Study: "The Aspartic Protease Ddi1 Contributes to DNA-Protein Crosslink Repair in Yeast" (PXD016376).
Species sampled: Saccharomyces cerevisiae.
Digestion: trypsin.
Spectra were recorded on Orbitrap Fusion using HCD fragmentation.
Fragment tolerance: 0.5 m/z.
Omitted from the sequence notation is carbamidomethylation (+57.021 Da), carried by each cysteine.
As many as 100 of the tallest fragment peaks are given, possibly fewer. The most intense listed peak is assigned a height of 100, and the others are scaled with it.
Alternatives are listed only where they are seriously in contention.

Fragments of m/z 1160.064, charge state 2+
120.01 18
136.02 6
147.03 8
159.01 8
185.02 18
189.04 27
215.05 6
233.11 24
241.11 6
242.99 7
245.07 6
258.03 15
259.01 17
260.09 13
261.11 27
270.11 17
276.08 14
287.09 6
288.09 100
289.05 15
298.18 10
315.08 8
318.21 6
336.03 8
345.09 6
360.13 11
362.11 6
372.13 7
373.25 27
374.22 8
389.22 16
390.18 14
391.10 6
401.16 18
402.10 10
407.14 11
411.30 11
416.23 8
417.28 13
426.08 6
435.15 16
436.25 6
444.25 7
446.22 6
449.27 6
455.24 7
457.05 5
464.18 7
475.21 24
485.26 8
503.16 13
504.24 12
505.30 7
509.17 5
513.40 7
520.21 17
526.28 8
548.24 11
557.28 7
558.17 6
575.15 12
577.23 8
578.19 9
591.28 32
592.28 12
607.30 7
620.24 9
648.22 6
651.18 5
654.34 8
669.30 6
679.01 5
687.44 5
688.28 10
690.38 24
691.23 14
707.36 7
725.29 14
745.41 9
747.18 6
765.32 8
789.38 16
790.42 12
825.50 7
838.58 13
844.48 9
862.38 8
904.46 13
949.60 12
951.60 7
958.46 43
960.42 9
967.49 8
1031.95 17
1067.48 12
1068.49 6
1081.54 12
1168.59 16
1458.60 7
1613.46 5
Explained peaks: 120.01 = immonium F; 136.02 = immonium Y; 147.03 = y(1); 189.04 = b(2); 258.03 = y(2)-H2O; 259.01 = y(2)-NH3; 270.11 = b(3)-H2O; 276.08 = y(2); 288.09 = b(3); 372.13 = y(3)-NH3; 373.25 = a(4); 389.22 = y(3); 401.16 = b(4); 504.24 = y(4); 520.21 = a(5); 548.24 = b(5); 577.23 = a(6); 591.28 = y(5); 592.28 = y(5) 13C; 688.28 = b(7)-H2O; 690.38 = y(6); 691.23 = y(6) 13C; 745.41 = b(8)-H2O; 789.38 = y(7); 844.48 = b(9)-H2O; 862.38 = b(9); 904.46 = y(8); 960.42 = b(10)-NH3; 1067.48 = y(9); 1068.49 = y(9) 13C
Match: MGVIFGTGVN[+0.9840]GAFYDVVSDIEK
Chance of being right: 90%
PTMs: deamidation on N10
Formula: C105H159N23O34S
Explained intensity: 43%
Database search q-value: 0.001
Taxon: Saccharomyces cerevisiae
Observed mass: 2318.113 Da
Residues whose order the peaks leave open: M1-G2, G6-V9, N10-F13